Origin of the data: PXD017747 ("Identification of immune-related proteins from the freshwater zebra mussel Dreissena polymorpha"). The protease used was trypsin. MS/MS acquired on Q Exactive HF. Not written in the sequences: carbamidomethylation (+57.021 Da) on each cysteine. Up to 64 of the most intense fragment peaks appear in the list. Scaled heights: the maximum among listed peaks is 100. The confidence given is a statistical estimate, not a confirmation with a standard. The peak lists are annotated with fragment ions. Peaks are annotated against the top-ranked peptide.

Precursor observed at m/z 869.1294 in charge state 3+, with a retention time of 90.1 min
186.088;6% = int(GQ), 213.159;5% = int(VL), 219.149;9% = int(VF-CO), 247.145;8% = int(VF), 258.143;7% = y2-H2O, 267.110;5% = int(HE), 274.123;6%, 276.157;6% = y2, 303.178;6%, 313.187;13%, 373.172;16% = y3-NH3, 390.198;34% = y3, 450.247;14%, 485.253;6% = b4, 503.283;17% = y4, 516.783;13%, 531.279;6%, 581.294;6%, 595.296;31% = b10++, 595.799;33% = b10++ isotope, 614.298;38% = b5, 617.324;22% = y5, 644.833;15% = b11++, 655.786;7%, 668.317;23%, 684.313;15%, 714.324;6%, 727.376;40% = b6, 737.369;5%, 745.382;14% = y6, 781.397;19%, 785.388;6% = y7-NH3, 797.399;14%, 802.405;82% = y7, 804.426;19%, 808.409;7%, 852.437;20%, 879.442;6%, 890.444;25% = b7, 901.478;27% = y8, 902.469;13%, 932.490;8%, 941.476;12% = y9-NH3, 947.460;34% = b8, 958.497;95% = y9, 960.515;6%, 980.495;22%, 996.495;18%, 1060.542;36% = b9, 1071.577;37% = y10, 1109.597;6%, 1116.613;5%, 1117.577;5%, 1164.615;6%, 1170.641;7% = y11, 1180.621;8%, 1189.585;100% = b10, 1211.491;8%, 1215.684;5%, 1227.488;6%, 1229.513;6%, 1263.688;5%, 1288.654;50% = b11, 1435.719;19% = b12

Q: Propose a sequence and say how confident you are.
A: SFIHEIYGLEVFVLGVGQNINEK
Estimated probability: 0.99
Looks chimeric with: NSYGGFSSTQDTVVALQALSMFGAR/3 at m/z 869.75, with 303.178 -> y3, 450.247 -> y4, 668.317 -> y6, 781.397 -> y7, 852.437 -> y8, 980.495 -> y9, 1164.615 -> y11, 1263.688 -> y12